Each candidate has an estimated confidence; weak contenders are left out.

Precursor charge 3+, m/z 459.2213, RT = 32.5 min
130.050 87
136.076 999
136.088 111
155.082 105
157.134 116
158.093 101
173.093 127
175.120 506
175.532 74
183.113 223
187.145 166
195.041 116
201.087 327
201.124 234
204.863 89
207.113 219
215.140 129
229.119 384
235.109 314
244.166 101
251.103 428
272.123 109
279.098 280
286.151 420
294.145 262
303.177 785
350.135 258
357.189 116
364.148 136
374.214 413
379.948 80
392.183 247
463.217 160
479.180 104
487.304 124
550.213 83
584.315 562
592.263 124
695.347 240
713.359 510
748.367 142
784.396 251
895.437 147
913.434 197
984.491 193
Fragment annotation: 175.120 y1 +R, 303.177 y2 +Q, 374.214 y3 +A, 487.304 y4 +L, 584.315 y5 +N[Ammonia-loss], 713.359 y6 +E, 357.189 y6²⁺, 784.396 y7 +A, 913.434 y8 +E, 984.491 y9 +A, 229.119 b2 +ID, 392.183 b3 +Y, 463.217 b4 +A, 592.263 b5 +E, 158.093 y1-NH3, 286.151 y2-NH3, 695.347 y6-H2O, 895.437 y8-H2O, 201.124 a2, 173.093 int AE-CO, 201.087 int AE, 207.113 int YA-CO, 235.109 int YA, 251.103 int DY-CO, 272.123 int AEA, 279.098 int DY, 350.135 int DYA, 364.148 int YAE, 479.180 int DYAE, 136.076 Imm-Y
Suggested sequence: IDYAEAEN[Ammonia-loss]LAQR [fair]
Neutral mass: 1374.642 Da

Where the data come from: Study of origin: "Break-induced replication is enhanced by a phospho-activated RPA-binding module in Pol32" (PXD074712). Species in the dataset: Escherichia coli and Saccharomyces cerevisiae. The sample: material: recombinant Trx-Pol32 RBM (aa 248-264) fusion protein expressed in E. coli; treatment: in vitro kinase reaction with TAP-tagged Cdc5. Protein digestion was performed with trypsin. For these measurements the instrument was Orbitrap Exploris 480 and fragmentation was done by HCD.